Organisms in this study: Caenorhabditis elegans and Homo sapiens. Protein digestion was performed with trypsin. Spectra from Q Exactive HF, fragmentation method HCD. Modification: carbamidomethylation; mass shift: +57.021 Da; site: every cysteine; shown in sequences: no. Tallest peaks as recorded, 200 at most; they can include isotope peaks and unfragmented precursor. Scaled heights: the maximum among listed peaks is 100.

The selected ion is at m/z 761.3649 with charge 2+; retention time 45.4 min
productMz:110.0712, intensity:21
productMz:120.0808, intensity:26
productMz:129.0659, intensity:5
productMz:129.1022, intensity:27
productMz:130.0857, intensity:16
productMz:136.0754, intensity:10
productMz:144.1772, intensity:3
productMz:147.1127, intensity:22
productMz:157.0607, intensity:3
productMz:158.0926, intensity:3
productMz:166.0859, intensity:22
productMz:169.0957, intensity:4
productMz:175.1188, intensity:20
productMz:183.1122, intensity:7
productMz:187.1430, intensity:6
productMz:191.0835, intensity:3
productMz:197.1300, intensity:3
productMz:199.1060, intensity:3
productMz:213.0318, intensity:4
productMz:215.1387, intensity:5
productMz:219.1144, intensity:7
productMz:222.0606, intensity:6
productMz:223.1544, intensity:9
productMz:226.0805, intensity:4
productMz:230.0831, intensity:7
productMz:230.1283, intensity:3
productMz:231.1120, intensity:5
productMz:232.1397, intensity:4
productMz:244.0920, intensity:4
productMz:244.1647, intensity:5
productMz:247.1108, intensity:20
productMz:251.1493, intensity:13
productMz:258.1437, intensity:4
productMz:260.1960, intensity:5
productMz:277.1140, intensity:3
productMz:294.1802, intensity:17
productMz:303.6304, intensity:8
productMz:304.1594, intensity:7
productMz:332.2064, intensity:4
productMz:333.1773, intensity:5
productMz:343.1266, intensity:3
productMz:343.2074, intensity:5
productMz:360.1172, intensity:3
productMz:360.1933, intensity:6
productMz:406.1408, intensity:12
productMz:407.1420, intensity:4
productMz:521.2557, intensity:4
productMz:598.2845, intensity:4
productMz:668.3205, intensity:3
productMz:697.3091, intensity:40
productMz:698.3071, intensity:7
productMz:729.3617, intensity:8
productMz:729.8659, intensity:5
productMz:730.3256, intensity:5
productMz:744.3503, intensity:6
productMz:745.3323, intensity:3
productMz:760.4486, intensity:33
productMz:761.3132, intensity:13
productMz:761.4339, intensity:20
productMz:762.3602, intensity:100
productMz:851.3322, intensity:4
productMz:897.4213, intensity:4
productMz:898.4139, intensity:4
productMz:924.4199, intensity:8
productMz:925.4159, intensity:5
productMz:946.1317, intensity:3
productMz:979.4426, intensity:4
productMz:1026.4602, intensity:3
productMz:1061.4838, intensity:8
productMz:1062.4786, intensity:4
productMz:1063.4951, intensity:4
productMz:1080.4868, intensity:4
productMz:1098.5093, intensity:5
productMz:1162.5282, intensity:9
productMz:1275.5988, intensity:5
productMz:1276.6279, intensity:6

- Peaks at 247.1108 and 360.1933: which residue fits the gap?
  The difference is 113.0825, which corresponds to leucine or isoleucine (L/I), residue mass 113.0841.

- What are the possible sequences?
  VM(ox)ITHCNLNEFK
Estimated probability: 0.99

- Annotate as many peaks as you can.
  Imm-H = 110.0712, Imm-F = 120.0808, y1-H2O = 129.1022, y1-NH3 = 130.0857, y1 = 147.1127, b2-CH4SO = 183.1122, a2 = 219.1144, b2 = 247.1108, y2 = 294.1802, b3 = 360.1933, prec-CH4SO++ = 729.3617, prec-CH4SO++ isotope = 729.8659, y7 = 924.4199, y7 isotope = 925.4159, y8 = 1061.4838, y8 isotope = 1062.4786, y9 = 1162.5282, y10 = 1275.5988

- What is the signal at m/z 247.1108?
  The signal at m/z 247.1108 corresponds to b2, namely the first 2 residues (VM), charge 1+.

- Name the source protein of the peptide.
  N-acetylgalactosaminyltransferase 7 (GALNT7, Q86SF2, Homo sapiens), residues 595 to 606.

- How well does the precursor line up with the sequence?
  With a calculated m/z of 761.3631, the error comes to +2.4 ppm.